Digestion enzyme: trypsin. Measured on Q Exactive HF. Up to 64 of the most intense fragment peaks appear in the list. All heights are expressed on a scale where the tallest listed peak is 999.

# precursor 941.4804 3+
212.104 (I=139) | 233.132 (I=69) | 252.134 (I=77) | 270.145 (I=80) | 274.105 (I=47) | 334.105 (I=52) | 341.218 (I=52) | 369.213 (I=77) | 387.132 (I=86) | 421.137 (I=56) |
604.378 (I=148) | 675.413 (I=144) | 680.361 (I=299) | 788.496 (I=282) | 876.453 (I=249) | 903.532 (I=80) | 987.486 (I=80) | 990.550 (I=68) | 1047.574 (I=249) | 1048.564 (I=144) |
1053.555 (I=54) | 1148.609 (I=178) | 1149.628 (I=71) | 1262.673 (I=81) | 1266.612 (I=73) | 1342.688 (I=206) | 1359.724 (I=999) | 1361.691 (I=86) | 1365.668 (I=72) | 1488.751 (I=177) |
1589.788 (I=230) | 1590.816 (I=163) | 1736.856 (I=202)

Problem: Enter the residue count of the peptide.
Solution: 27 residues.

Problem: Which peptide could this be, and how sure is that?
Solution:
1. IASGEM(+15.99)LPTAVFTEPNTGSDLASLKTR (0.99)

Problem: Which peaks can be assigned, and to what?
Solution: 212.10 [int. PN], 252.13 [int. PTA-H2O], 270.15 [int. PTA], 274.11 [int. SGE], 334.11 [int. GEM(+15.99)], 369.21 [int. PTAV], 421.14 [int. SGEM(+15.99)], 604.38 [y5], 675.41 [y6], 680.36 [y13^2], 788.50 [y7], 903.53 [y8], 987.49 [b10], 990.55 [y9], 1047.57 [y10], 1148.61 [y11], 1262.67 [y12], 1342.69 [y13-NH3], 1359.72 [y13], 1488.75 [y14], 1589.79 [y15], 1736.86 [y16]

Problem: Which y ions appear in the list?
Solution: y5, y6, y7, y8, y9, y10, y11, y12, y13, y14, y15 and y16.

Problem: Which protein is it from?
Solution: Acyl-CoA dehydrogenase domain-containing protein (HYPDE_23628, N0B796, Hyphomicrobium denitrificans), residues 281 to 307.

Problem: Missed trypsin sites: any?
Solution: Missed cleavages: 1; C-terminal to K25.